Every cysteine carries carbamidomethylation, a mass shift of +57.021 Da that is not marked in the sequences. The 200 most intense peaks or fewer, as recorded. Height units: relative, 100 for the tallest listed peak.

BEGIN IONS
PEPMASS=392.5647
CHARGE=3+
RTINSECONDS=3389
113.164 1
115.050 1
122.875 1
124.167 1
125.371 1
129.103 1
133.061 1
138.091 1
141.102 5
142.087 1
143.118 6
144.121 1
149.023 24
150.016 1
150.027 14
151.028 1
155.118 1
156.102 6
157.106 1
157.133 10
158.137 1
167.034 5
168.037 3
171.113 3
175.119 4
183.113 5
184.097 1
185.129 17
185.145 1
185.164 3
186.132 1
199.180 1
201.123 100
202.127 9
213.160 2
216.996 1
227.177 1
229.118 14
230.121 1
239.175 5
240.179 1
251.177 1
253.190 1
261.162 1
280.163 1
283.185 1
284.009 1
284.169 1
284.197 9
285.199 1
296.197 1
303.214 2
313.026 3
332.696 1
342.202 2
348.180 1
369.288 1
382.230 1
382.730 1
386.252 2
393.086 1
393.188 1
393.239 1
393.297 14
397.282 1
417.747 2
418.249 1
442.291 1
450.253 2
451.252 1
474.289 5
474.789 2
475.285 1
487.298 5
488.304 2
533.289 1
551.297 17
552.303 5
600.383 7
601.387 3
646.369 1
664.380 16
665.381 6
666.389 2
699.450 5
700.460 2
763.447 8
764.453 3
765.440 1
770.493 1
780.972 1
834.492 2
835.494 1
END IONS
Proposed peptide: DILAVLTM[+15.9949]KR [99%]
PTMs: oxidation on M8
Theoretical neutral mass: 1174.6744 Da
Precursor mass error: -1.8 ppm
Explained intensity: 73%
Protein match: Heat shock 70 kDa protein 14 (HSPA14, Q0VDF9)
Residues: 475-484
Organism: Homo sapiens
Precursor neutral mass: 1174.672 Da
Order taken from the database: D1-I2
Fragment ions: AV-CO internal = 143.12; AV-CO internal iso1 = 144.12; LA-CO internal = 157.13; LA-CO internal iso1 = 158.14; AV internal = 171.11; y1+ = 175.12; LA internal = 185.13; VL-CO internal = 185.16; LA internal iso1 = 186.13; IL-CO internal = 199.18; a2+ = 201.12; a2+ iso1 = 202.13; VL internal = 213.16; IL internal = 227.18; b2+ = 229.12; b2+ iso1 = 230.12; LAV internal = 284.20; LAV internal iso1 = 285.20; y2+ = 303.21; y5++ = 332.70; b3+ = 342.20; y6++ = 382.23; y6++ iso1 = 382.73; y3-CH4SO+ = 386.25; ILAV internal = 397.28; y7++ = 417.75; y7++ iso1 = 418.25; y8-CH4SO++ = 442.29; y3+ = 450.25; y8++ = 474.29; y8++ iso1 = 474.79; y4-CH4SO+ = 487.30; y4-CH4SO+ iso1 = 488.30; y4-H2O+ = 533.29; y4+ = 551.30; y4+ iso1 = 552.30; y5-CH4SO+ = 600.38; y5-CH4SO+ iso1 = 601.39; y5-H2O+ = 646.37; y5+ = 664.38; y5+ iso1 = 665.38; y5+ iso2 = 666.39; y6-CH4SO+ = 699.45; y6+ = 763.45; y6+ iso1 = 764.45; y7-CH4SO+ = 770.49; y7+ = 834.49; y7+ iso1 = 835.49

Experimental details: Taxon: Homo sapiens. The peptides come from proteins digested with trypsin. Note that fragmentation was by HCD.